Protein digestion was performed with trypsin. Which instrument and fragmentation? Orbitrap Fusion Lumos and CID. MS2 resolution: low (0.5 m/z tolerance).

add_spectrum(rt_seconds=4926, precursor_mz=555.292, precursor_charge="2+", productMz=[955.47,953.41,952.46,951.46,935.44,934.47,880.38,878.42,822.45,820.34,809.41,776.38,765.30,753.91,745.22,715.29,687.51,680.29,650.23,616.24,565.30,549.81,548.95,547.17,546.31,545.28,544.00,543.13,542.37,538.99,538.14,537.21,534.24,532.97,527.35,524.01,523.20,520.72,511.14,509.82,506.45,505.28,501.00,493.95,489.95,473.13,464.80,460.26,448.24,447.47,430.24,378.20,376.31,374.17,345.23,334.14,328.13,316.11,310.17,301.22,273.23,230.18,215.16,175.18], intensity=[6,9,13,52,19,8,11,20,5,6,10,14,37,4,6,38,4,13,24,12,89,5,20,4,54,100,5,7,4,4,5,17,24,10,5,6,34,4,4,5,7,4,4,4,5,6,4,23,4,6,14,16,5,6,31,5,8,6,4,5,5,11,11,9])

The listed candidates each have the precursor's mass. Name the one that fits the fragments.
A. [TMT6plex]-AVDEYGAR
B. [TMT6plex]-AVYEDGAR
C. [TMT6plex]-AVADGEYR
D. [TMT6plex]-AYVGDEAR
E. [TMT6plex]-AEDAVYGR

The answer is E, [TMT6plex]-AEDAVYGR. Compare the matched b and y ions: 4 for A, 5 for B, 5 for C, 6 for D and 12 for E.

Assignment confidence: 99%
Fragment matches:
b_3 545.28
y_5 565.30
b_5 715.29
b_6 878.42
b_7 935.44
y_3-NH3 378.20
b_2 430.24
y_6 680.29
b_4 616.24
y_2-NH3 215.16
y_7 809.41
y_1 175.18
b_1 301.22
b_3-H2O 527.35
a_1 273.23